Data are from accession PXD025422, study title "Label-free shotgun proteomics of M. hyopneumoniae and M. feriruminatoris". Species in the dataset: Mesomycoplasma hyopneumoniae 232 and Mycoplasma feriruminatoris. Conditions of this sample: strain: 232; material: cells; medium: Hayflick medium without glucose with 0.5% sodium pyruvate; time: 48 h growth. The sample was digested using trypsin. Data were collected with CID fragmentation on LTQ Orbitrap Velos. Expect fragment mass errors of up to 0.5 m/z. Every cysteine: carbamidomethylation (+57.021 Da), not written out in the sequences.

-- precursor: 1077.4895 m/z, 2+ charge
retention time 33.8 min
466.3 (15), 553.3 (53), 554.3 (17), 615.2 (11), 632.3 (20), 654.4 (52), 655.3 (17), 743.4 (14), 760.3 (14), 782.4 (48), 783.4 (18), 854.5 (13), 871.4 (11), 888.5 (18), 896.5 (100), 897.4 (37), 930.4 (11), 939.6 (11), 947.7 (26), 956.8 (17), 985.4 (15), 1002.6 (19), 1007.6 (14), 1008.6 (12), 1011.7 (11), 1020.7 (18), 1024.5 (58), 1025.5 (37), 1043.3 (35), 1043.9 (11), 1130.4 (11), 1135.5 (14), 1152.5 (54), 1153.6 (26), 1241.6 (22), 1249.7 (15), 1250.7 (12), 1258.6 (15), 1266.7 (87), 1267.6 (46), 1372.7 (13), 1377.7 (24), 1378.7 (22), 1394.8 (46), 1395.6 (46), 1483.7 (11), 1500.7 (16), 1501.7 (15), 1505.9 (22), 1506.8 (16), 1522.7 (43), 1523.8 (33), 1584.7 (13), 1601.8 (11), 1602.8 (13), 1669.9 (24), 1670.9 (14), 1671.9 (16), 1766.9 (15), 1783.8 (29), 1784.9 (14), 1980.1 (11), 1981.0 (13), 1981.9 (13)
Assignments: y7 (896.5) | y10 (1266.7) | y8 (1024.5) | y9 (1152.5) | y4 (553.3) | y5 (654.4) | y6 (782.4) | y10 isotope (1267.6) | y11 (1394.8) | y11 isotope (1395.6) | y12 (1522.7) | y8 isotope (1025.5) | y7 isotope (897.4) | y12 isotope (1523.8) | y14 (1783.8) | y9 isotope (1153.6) | y13 (1669.9) | y11-NH3 (1377.7) | b10-NH3 (1241.6) | y11-NH3 isotope (1378.7) | b5 (632.3) | y6 isotope (783.4) | b7 (888.5) | y16(2+) (1020.7) | y4 isotope (554.3) | y5 isotope (655.3) | b12 (1500.7) | y3 (466.3) | b10 (1258.6) | b12 isotope (1501.7) | y10-NH3 (1249.7) | y14-NH3 (1766.9) | b8-NH3 (985.4) | b6 (760.3) | b6-NH3 (743.4) | y9-NH3 (1135.5) | y14 isotope (1784.9) | y13 isotope (1670.9) | b11 (1372.7) | b13 isotope (1602.8) | b13-NH3 (1584.7) | b16 isotope (1981.0) | y10-NH3 isotope (1250.7) | b16 (1980.1) | b13 (1601.8) | b12-NH3 (1483.7) | b7-NH3 (871.4) | b9 (1130.4) | b5-NH3 (615.2) | y16-H2O(2+) (1011.7)
Best match: NQQNFQQNQQNQTSQYR
Match confidence: firm
PTMs: none
Formula: C87H132N32O33
Calculated monoisotopic mass: 2152.9635 Da
Backbone bonds with an ion: 14 of 16
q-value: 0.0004
Protein match: Small ribosomal subunit protein bS6 (rpsF, Q600Z6)
Organism: Mesomycoplasma hyopneumoniae
Observed mass: 2152.964 Da
Residues whose order the peaks leave open: Q15-Y16